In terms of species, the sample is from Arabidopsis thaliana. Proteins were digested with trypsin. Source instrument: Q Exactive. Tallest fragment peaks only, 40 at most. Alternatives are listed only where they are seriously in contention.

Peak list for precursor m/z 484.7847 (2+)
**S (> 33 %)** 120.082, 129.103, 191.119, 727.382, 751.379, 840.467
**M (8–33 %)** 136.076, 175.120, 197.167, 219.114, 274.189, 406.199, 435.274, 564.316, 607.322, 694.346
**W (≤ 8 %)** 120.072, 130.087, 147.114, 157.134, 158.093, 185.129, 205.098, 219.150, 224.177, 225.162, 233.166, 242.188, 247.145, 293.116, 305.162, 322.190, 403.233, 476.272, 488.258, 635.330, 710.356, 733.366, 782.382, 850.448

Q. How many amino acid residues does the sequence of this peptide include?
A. Peptide length = 7 residues.

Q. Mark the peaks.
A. 175.120 = y1, 322.190 = y2, 435.274 = y3, 564.316 = y4, 727.382 = y5, 840.467 = y6, 242.188 = b2, 158.093 = y1-NH3, 305.162 = y2-NH3, 710.356 = y5-NH3, 224.177 = b2-H2O, 225.162 = b2-NH3, 476.272 = precursor-NH3++, 293.116 = internal YE, 406.199 = internal LYE, 120.082 = immonium F, 136.076 = immonium Y

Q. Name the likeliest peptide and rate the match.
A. KLYELFR (firm)

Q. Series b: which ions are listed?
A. b2.

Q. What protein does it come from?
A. Succinate--CoA ligase [ADP-forming] subunit beta, mitochondrial (At2g20420, O82662), residues 217 to 223; number of other genes with the same peptide: 2.